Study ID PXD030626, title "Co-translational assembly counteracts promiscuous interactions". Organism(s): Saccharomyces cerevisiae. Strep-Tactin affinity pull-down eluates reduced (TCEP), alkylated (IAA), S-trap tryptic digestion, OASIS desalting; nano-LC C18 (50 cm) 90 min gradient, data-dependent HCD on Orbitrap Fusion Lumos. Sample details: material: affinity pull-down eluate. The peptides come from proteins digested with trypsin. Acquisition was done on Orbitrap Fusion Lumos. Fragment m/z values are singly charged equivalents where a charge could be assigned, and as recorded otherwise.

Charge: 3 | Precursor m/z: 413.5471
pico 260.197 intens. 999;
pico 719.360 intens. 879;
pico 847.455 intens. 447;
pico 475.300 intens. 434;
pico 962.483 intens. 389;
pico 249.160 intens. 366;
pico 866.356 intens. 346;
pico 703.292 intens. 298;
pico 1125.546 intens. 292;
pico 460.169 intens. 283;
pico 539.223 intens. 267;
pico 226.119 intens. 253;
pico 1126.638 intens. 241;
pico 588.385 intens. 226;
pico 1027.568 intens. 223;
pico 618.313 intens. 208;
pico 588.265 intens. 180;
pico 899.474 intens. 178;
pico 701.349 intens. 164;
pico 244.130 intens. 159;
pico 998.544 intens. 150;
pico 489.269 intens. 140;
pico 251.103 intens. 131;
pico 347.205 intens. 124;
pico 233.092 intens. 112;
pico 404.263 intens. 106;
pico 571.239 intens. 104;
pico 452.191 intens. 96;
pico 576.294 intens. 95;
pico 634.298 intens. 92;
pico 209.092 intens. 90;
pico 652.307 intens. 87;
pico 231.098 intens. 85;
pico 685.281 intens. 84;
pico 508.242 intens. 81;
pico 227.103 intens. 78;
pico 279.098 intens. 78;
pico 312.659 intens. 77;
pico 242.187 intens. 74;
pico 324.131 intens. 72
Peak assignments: y2+ +IK (260.20), y4+ +ND (489.27), y5+ +E (618.31), y6+ +T (719.36), y7+ +K (847.46), y8+ +D (962.48), y9+ +Y (1125.55), y2-H2O+ (242.19), y6-H2O+ (701.35), a2+ (249.16), TE internal (231.10), DK internal (244.13), YD-CO internal (251.10), YD internal (279.10), TEND internal (460.17), YDKT internal (508.24)
Proposed sequence: LYDKTENDIK
ID confidence: firm
Modifications: none; Calculated mass: 1237.6190 Da; Mass error: +0.4 ppm; Intensity explained: 54%; Backbone bonds with an ion: 7 of 9; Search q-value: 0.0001; From protein: 26S proteasome subunit RPT4 (RPT4, P53549); Location: 87-96; Taxon: Saccharomyces cerevisiae; Measured neutral mass: 1237.619 Da; Stretches of unproven order: N7-D8, I9-K10